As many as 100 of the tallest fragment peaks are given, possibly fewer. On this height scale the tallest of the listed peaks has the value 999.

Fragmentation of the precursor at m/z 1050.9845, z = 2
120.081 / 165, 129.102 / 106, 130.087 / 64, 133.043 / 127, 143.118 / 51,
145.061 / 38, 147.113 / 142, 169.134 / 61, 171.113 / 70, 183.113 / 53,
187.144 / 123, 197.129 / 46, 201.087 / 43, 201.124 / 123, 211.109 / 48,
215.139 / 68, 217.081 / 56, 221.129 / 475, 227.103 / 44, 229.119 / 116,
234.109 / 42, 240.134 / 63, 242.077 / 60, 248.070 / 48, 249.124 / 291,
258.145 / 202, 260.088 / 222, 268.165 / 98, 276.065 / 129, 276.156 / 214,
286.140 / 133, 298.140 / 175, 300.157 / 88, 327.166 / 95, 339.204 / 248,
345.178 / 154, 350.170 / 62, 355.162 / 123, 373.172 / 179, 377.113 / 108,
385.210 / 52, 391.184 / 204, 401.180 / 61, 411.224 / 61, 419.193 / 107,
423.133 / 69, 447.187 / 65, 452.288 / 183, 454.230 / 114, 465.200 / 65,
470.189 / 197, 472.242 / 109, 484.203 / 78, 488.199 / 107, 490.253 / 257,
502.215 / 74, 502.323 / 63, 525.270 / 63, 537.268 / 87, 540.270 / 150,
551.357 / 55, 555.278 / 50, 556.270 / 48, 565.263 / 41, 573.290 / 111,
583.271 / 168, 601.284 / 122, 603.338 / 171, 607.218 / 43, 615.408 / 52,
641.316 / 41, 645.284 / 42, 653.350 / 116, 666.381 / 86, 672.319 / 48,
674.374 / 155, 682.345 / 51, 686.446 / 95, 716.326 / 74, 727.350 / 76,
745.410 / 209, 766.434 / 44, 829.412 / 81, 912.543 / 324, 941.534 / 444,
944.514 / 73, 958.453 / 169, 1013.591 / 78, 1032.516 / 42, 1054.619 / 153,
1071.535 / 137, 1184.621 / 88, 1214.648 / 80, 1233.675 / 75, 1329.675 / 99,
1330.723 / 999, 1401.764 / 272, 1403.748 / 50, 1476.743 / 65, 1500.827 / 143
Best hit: TFTDC[Carbamidomethyl]FN[Deamidated]C[Carbamidomethyl]LPVAAIVDEK, probability 0.99
Modified residues: carbamidomethylation on C5, deamidation on N7 and carbamidomethylation on C8; Elemental formula: C92H141N21O31S2; Error: +0.0 ppm; Explained intensity: 40%; Cleavages seen: 15 of 17; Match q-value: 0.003; Protein match: Serine/threonine-protein phosphatase (LOC118274918, A0A9R0DCY4); Residues: 153-170; Species: Spodoptera frugiperda; Order not fixed by the main ion series: T1-F2, P10-V11
Marked peaks:
120.081: imm(F)
129.102: y1-H2O
130.087: y1-NH3
133.043: imm(C(cam))
147.113: y1
221.129: a2
249.124: b2
258.145: y2-H2O
268.165: int(PVA)
276.156: y2
339.204: int(PVAA)
350.170: b3
373.172: y3-H2O
377.113: int(TDC[Carbamidomethyl])
391.184: y3
423.133: int(DC[Carbamidomethyl]F)
447.187: b4-H2O
452.288: int(PVAAI)
465.200: b4
472.242: y4-H2O
490.253: y4
551.357: int(PVAAIV)
603.338: y5
607.218: b5-H2O
674.374: y6
745.410: y7
941.534: y9
1054.619: y10
1214.648: y11
1329.675: y12
1476.743: y13

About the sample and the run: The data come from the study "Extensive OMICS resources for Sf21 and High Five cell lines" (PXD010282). The study covers Spodoptera frugiperda and Trichoplusia ni. Cell pellets lysed by sonication in RapiGest, reduced/alkylated, TCA precipitated, LysC/trypsin digested, HLB desalted, offline high-pH RP fractionation into 10 pooled fractions; nanoLC-MS/MS DDA HCD on Orbitrap Fusion Lumos. Sample conditions: strain: Sf21; material: cells; extract: tryptic peptides, high pH reversed-phase prefractionated; method: MaxQuant Andromeda peak list, HCD FTMS. The protein sample was treated with trypsin for digestion. Fragments with a clear isotope pattern were recalculated as singly charged ions.